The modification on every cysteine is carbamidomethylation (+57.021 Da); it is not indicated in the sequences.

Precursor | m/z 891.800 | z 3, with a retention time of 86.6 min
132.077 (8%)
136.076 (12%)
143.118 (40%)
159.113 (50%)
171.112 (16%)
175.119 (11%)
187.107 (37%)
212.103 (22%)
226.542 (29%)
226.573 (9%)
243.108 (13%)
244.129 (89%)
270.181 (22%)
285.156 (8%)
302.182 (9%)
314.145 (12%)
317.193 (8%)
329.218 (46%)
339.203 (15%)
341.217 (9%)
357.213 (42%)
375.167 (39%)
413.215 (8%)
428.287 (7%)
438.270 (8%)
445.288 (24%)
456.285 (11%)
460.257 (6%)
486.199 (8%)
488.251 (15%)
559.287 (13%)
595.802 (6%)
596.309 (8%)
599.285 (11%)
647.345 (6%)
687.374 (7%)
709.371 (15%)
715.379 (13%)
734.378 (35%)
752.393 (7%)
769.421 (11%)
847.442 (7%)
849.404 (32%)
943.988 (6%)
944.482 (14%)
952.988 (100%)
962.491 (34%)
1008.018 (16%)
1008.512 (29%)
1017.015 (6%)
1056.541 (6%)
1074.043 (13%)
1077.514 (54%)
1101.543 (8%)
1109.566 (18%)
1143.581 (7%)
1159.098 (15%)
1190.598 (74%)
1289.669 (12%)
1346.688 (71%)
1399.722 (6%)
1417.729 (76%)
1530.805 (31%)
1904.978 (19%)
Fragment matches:
- 175.119: y1
- 317.193: y3
- 445.288: y4
- 647.345: y6
- 734.378: y7
- 849.404: y8
- 962.491: y9
- 1077.514: y10
- 1190.598: y11
- 595.802: y11^2
- 1289.669: y12
- 1346.688: y13
- 1417.729: y14
- 709.371: y14^2
- 1530.805: y15
- 847.442: y16^2
- 1904.978: y18
- 952.988: y18^2
- 1017.015: y19^2
- 1074.043: y20^2
- 1109.566: y21^2
- 1159.098: y22^2
- 187.107: b2
- 244.129: b3
- 357.213: b4
- 456.285: b5
- 769.421: b8
- 1143.581: b11
- 944.482: y9-18
- 1399.722: y14-18
- 943.988: y18-18^2
- 1008.018: y19-18^2
- 1008.512: y19-17^2
- 339.203: b4-18
- 438.270: b5-18
- 752.393: b8-17
- 159.113: a2
- 329.218: a4
- 428.287: a5
- 143.118: internal-GI-28
- 171.112: internal-GI
- 212.103: internal-PN
- 243.108: internal-NQ
- 270.181: internal-VGI
- 285.156: internal-VAN
- 314.145: internal-ANQ
- 341.217: internal-GIVA
- 375.167: internal-PNY
- 413.215: internal-VANQ
- 488.251: internal-PNYL
- 559.287: internal-PNYLA
- 136.076: immonium Y
- 596.309: y11^2+i
Top candidate: SVGIVANQPNYLAGVLDIDSSDKAAR
Probability correct: 0.99
Also possible: -
Matched intensity: 92%; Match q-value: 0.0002; Source protein: Methylmalonyl-CoA carboxyltransferase (CBS1_05640, A0AAE5XBQ1); Location: 318-343; Organism: Fervidobacterium changbaicum; Residues the ladder does not order: S1-V2, P9-N10, S21-D22

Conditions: The sample was sourced from Fervidobacterium changbaicum. Experimental condition: strain: CBS-1; genome: CP026721. Digestion protease: trypsin. Data were collected on Orbitrap Exploris 480.